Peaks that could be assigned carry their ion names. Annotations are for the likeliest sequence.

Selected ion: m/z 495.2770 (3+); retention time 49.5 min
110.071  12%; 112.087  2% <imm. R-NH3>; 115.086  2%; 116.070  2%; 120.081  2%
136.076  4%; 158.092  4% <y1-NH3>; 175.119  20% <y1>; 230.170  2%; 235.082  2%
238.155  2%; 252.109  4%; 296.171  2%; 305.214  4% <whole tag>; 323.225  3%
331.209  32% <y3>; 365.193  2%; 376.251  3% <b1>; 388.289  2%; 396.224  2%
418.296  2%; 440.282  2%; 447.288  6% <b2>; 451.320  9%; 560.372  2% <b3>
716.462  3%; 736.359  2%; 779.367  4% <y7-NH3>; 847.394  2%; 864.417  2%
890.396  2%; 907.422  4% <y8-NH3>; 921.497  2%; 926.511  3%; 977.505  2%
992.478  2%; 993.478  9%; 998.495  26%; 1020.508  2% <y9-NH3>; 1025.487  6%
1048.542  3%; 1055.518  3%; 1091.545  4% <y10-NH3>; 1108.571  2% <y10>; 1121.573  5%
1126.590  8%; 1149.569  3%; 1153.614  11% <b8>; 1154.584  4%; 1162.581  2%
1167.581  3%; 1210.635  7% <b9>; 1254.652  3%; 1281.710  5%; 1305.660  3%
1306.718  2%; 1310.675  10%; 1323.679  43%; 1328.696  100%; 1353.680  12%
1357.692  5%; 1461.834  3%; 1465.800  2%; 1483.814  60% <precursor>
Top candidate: [TMTpro]-AAIQSQLDGVR with a sodium ion in place of a proton (+21.982 Da); the site is not settled [90%]
Source protein: Exocyst complex component 3 (Exoc3, Q62825)
Protein positions: 59-69
Protein's organism: Rattus norvegicus

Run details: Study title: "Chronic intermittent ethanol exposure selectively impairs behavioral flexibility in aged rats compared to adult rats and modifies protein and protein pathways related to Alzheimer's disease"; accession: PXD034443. Material from Rattus norvegicus was analysed. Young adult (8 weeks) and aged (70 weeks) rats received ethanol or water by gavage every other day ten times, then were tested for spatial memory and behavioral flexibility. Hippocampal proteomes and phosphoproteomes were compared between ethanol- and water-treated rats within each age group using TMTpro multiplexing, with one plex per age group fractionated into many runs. Experimental condition: material: hippocampus; time: young adult (8 weeks old at start); tmt mix: ethanol gavage and water gavage rats; fraction: 24. Proteins were digested with trypsin. Mass spectrometer: Q Exactive HF.